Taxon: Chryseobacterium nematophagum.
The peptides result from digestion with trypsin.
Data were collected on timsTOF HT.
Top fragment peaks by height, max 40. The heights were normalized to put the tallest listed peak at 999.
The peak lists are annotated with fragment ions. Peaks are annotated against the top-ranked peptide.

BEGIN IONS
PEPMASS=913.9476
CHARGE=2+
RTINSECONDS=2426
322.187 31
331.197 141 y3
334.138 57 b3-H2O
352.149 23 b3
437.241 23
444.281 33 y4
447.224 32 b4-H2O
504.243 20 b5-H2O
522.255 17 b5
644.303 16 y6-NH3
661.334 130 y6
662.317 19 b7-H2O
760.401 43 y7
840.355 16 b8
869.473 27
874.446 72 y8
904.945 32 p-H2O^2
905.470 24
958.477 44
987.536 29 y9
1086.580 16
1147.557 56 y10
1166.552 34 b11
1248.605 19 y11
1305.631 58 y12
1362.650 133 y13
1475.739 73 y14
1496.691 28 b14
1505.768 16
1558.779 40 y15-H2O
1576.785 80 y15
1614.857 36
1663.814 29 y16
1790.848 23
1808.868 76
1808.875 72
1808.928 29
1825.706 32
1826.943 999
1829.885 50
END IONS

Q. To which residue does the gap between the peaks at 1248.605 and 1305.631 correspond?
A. The spacing of 57.026 matches glycine (G), whose residue mass is 57.021.

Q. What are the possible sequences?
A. YSTLGGTC[Carbamidomethyl]LNVGC[Carbamidomethyl]IPSK, 99%

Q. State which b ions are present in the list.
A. b3, b5, b8, b11 and b14.

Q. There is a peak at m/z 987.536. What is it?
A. m/z 987.536 is y9: the last 9 residues (LNVGCIPSK), charge 1+.